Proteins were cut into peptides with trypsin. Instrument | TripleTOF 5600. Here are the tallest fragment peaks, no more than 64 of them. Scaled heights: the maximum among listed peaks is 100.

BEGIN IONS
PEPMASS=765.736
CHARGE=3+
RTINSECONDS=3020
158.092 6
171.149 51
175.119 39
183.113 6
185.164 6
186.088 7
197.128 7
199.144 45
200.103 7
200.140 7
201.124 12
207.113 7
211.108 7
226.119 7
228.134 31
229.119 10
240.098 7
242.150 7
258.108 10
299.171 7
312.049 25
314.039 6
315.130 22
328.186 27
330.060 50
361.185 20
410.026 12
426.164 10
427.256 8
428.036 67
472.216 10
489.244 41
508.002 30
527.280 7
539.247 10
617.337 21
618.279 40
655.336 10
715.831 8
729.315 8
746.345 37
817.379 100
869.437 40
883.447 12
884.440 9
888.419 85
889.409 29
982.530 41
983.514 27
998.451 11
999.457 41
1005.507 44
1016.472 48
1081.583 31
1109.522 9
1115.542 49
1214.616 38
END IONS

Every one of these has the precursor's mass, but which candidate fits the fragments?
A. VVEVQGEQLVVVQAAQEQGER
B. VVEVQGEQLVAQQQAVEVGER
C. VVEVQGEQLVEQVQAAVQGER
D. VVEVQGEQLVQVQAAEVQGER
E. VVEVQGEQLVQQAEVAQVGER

The answer is A, VVEVQGEQLVVVQAAQEQGER.

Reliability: near certain
What each peak is:
| m/z | ion |
|---|---|
| 158.09 | y1-NH3 |
| 171.15 | a2 |
| 175.12 | y1 |
| 186.09 | QG internal |
| 199.14 | b2 |
| 200.10 | QA internal |
| 200.14 | VQ-CO internal |
| 201.12 | VE-CO internal |
| 211.11 | VE-H2O internal |
| 228.13 | VQ internal |
| 229.12 | VE internal |
| 240.10 | EQ-H2O internal |
| 242.15 | QL internal |
| 258.11 | EQ internal |
| 299.17 | VQA internal |
| 315.13 | QGE internal |
| 328.19 | b3 |
| 361.19 | y3 |
| 427.26 | b4 |
| 472.22 | y4-NH3 |
| 489.24 | y4 |
| 618.28 | y5 |
| 729.32 | y6-NH3 |
| 746.35 | y6 |
| 817.38 | y7 |
| 869.44 | b8 |
| 888.42 | y8 |
| 982.53 | b9 |
| 998.45 | y9-H2O |
| 999.46 | y9-NH3 |
| 1016.47 | y9 |
| 1081.58 | b10 |
| 1115.54 | y10 |
| 1214.62 | y11 |